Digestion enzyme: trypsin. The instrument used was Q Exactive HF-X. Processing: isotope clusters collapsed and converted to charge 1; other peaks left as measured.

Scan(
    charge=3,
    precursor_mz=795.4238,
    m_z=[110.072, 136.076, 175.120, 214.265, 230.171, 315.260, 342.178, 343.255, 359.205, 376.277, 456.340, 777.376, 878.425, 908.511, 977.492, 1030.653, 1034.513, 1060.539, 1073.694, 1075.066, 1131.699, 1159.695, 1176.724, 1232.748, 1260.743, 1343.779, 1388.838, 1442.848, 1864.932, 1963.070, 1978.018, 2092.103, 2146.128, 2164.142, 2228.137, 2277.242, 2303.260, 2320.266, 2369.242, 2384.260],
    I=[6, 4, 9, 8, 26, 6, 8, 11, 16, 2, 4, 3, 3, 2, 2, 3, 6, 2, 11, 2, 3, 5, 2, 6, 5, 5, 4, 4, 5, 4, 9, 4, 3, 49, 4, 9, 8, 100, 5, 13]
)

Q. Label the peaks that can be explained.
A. 175.120 [y1 +R], 359.205 [y3 +PS], 777.376 [y7], 878.425 [y8 +T], 977.492 [y9 +V], 343.255 [b1 +(tmt)-L], 456.340 [b2 +L], 1030.653 [b5 +C(cam)GK(tmt)], 1159.695 [b6 +E], 1260.743 [b7 +T], 342.178 [y3-17], 1864.932 [y15-64], 1978.018 [y16-64], 1343.779 [b8-64], 1442.848 [b9-64], 315.260 [a1], 1131.699 [a6], 1232.748 [a7], 2384.260 [parent], 230.171 [cleaved tag]

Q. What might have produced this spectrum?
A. (tmt)-LLC(cam)GK(tmt)ETM(ox)VTSTTEPSR (99%)

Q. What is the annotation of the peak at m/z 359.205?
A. The peak at m/z 359.205 is y3: the last 3 residues (PSR), charge 1+.

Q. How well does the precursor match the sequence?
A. Calculation gives m/z 795.4237, hence an error of +0.1 ppm.

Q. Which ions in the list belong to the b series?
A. b1, b2, b5, b6 and b7.